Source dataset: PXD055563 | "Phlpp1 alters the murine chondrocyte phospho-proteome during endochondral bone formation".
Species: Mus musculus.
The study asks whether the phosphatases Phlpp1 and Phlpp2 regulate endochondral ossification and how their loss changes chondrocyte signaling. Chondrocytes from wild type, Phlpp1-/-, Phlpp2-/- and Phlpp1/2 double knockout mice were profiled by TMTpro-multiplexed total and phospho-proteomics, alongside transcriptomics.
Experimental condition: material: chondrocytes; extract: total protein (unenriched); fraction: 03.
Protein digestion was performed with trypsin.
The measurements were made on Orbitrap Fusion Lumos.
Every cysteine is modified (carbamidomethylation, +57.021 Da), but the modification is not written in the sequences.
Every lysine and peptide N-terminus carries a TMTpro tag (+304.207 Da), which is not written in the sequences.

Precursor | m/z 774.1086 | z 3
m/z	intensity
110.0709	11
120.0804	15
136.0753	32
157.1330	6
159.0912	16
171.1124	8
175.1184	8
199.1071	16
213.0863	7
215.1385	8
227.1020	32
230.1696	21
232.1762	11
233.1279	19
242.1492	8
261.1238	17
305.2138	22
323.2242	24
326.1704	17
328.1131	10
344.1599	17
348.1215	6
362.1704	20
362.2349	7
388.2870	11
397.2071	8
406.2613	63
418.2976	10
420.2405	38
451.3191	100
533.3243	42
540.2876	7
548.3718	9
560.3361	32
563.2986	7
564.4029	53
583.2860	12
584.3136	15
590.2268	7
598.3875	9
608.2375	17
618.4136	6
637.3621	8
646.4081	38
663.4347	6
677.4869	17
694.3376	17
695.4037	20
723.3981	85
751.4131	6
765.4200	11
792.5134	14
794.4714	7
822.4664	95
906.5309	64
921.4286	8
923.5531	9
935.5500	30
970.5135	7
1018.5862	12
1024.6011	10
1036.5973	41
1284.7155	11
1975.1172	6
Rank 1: TPGYVITPYTMDLLK
Probability: 0.99
Mods: only the fixed ones; Theoretical neutral mass: 2319.3045 Da; Mass error: -0.2 ppm; Matched intensity: 64%; Organism: Mus musculus
Annotation: y1+ at 451.32, y2+ at 564.40, y3+ at 677.49, y4+ at 792.51, y5+ at 923.55, y6+ at 1024.60, y8+ at 1284.72, b1+ at 406.26, b3+ at 560.34, b4+ at 723.40, b5+ at 822.47, b6+ at 935.55, b7+ at 1036.60, y5-NH3+ at 906.53, b7-H2O+ at 1018.59, a4+ at 695.40, a5+ at 794.47, int TP-CO at 171.11, int TP at 199.11, int IT at 215.14, int PY-CO at 233.13, int PY at 261.12, int TPY-H2O at 344.16, int TMD at 348.12, int TPY at 362.17, int PYTMD at 608.24, imm. Y at 136.08, tag ion at 305.21